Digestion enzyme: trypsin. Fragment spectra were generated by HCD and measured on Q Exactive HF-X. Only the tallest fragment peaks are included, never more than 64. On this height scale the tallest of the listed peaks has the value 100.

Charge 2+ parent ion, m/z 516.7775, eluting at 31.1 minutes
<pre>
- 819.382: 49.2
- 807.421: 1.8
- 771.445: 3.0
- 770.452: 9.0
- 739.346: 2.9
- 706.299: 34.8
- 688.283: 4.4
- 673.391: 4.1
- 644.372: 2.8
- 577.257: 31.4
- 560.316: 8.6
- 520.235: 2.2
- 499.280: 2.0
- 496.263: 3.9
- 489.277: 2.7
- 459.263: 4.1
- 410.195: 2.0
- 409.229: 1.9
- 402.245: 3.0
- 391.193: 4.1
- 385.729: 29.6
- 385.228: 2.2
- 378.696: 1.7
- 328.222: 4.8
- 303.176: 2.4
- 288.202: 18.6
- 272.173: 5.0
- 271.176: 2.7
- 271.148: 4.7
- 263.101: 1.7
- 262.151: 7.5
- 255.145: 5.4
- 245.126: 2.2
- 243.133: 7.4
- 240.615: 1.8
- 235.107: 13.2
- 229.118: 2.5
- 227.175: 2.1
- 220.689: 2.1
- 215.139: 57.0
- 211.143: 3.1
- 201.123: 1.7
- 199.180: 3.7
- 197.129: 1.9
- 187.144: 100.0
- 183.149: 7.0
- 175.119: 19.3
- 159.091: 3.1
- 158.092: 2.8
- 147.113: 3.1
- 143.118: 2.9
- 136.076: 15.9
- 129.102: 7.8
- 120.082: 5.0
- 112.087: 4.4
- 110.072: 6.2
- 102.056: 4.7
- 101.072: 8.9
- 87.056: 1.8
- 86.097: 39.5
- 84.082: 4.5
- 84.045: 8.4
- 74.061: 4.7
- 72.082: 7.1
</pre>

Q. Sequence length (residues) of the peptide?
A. Its length is 9 residues.

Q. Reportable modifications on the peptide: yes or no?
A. None to report.

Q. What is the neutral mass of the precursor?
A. With 1.00728 as the proton mass, (m/z − 1.00728) × 2 = 1031.540 Da.

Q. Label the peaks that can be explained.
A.
- y1 +R, 175.119
- y4 +KGE, 489.277
- y5 +A, 560.316
- y6 +I, 673.391
- y7 +P, 770.452
- y7^2, 385.729
- y8^2 +F, 459.263
- b2 +DF, 263.101
- y1-NH3, 158.092
- a2, 235.107
- immonium E-H2O, 84.045
- immonium K-NH3, 84.082
- immonium L/I, 86.097
- immonium E, 102.056
- immonium R-NH3, 112.087
- immonium F, 120.082

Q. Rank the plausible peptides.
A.
1) DFPIAKGER | 99%
Probably mixed in: TLLEGEESR/2 at m/z 517.26, with b2 215.139, y2 262.151, b3 328.222, y3 391.193, y4 520.235, y5 577.257, y6 706.299, y7 819.382